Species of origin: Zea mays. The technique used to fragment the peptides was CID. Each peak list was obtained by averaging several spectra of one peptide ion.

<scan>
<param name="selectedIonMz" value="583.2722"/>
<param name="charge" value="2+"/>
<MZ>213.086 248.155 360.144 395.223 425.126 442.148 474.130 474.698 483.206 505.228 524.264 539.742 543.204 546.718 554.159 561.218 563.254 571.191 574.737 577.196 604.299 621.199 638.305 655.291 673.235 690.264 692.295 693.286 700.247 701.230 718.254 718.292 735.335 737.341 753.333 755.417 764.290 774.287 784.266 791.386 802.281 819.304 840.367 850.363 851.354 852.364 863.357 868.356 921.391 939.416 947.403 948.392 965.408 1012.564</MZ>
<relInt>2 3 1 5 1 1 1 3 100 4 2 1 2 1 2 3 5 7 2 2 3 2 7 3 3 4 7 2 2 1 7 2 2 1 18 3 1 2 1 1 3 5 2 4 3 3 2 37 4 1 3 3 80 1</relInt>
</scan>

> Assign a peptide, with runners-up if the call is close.
  SLPDDNEFTK - 99%

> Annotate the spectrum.
y8^2+ 483.206 | y8 965.408 | y7 868.356 | y6 753.333 | PDDNE internal 571.191 | y5 638.305 | PDDNEF internal 718.254 | y3 395.223 | y2 248.155 | y8-17^2+ 474.698 | y8-18 947.403 | y8-18 isotope 948.392 | y4 524.264 | PD internal 213.086 | y9^2+ 539.742 | PDDN internal 442.148

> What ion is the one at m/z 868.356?
The ion at m/z 868.356 is y7, corresponding to the last 7 residues (DDNEFTK), charge 1+.

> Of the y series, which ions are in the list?
y2, y3, y4, y5, y6, y7, y8 and y9.

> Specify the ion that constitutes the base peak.
m/z 483.206 is due to y8^2+, that is, the last 8 residues (PDDNEFTK), charge 2+.